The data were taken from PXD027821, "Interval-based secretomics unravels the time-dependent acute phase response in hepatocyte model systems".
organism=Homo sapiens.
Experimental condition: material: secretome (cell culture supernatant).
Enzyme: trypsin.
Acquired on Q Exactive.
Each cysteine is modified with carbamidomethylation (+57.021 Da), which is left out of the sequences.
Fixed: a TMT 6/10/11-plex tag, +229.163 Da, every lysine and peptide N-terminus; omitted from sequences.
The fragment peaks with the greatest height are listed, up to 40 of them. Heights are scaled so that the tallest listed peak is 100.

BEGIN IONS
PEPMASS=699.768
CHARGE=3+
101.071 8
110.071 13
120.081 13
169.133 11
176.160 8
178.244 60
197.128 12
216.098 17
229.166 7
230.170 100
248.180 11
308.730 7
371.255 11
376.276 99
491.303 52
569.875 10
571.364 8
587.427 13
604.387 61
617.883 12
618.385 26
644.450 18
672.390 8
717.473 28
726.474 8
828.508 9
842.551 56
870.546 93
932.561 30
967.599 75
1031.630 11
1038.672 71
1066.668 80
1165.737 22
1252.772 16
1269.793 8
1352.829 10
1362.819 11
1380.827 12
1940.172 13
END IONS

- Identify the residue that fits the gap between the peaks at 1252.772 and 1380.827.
  Delta = 128.055; match: glutamine (Q) (residue mass 128.059).

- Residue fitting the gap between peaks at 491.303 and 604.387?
  They sit 113.084 apart, and that matches leucine or isoleucine (L/I) (residue mass 113.084).

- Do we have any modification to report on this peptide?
  No, none.

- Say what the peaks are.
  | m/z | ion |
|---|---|
| 376.276 | y1 +K |
| 491.303 | y2 +D |
| 604.387 | y3 +I |
| 717.473 | y4 +I |
| 932.561 | y6 +SQ |
| 1031.630 | y7 +V |
| 587.427 | b1 +K |
| 644.450 | b2 +G |
| 371.255 | b3++ +P |
| 870.546 | b4 +E |
| 967.599 | b5 +P |
| 1066.668 | b6 +V |
| 1165.737 | b7 +V |
| 1252.772 | b8 +S |
| 1380.827 | b9 +Q |
| 828.508 | y5-NH3 |
| 617.883 | b8-H2O++ |
| 1362.819 | b9-H2O |
| 842.551 | a4 |
| 1038.672 | a6 |
| 1352.829 | a9 |
| 169.133 | internal PV-CO |
| 197.128 | internal PV |
| 216.098 | internal SQ |
| 101.071 | immonium Q |
| 230.170 | cleaved tag |

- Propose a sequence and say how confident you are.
  KGPEPVVSQIIDK 0.99

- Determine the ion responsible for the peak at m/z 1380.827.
  It is b9 at m/z 1380.827: the first 9 residues (KGPEPVVSQ), charge 1+.